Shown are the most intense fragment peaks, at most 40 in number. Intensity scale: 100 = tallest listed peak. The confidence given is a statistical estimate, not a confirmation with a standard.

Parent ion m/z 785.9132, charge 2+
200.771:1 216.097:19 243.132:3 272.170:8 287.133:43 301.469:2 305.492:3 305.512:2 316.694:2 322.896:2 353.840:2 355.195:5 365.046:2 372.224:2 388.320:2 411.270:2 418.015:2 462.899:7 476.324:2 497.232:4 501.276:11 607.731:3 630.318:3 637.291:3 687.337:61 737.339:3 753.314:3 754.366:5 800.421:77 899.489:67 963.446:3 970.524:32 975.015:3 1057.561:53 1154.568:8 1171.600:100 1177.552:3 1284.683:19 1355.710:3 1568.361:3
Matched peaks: 272.170 [y2 +PR], 501.276 [y4 +TQ], 630.318 [y5 +E], 687.337 [y6 +G], 800.421 [y7 +L], 899.489 [y8 +V], 970.524 [y9 +A], 1057.561 [y10 +S], 1284.683 [y12 +LN], 1355.710 [y13 +A], 216.097 [b2 +TN], 287.133 [b3 +A], 497.232 [b5-NH3], 754.366 [b8-NH3], 1154.568 [b12-NH3]
Hits:
1. TNALNSAVLGETQPR (prob. 99%)
Modifications: none; Elemental formula: C65H111N21O24; Calculated monoisotopic mass: 1569.8111 Da; Mass error: +0.5 ppm; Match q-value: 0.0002; Order taken from the database: T1-N2, L4-N5, T12-Q13, P14-R15

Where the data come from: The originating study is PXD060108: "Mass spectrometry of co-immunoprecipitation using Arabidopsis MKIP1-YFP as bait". Biological source: Arabidopsis thaliana. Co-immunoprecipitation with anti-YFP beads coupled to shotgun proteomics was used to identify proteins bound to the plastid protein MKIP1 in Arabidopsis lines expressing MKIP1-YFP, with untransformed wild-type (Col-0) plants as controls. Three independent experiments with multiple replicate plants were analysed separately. Conditions of this sample: strain: Col-0; extract: anti-YFP co-immunoprecipitate. Proteolytic enzyme: trypsin. Instrument used: Q Exactive. The software merged each recognised isotope cluster into one peak at charge 1.